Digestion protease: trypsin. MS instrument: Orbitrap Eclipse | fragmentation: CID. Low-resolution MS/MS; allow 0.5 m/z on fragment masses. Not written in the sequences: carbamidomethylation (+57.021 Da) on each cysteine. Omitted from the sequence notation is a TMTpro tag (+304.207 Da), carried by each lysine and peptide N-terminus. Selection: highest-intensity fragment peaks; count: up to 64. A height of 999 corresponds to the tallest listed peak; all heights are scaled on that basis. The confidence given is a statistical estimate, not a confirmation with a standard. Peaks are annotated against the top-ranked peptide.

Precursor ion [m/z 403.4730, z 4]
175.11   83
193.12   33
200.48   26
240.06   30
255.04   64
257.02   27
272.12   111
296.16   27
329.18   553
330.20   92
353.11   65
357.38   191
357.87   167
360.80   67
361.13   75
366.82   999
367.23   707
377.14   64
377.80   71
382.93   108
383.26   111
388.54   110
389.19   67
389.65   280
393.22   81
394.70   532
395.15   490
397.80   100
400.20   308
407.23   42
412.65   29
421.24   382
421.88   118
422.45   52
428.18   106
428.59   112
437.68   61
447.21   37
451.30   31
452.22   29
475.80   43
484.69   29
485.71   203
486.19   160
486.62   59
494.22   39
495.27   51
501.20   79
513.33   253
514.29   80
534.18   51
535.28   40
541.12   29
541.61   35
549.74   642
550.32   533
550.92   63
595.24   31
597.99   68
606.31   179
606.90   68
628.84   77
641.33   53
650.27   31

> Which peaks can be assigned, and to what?
175.11 → y1
272.12 → y2
329.18 → y3
367.23 → b6+++
383.26 → y4-NH3
400.20 → y4
421.24 → b4++
428.59 → b8+++
485.71 → b5++
513.33 → y5
514.29 → y5 isotope
549.74 → b6++
606.31 → b7++
641.33 → y6

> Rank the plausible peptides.
* ERNHEQLAGPR [very high, 99%]

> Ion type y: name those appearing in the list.
y1, y2, y3, y4, y5 and y6.

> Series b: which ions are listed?
b4, b5, b6, b7 and b8.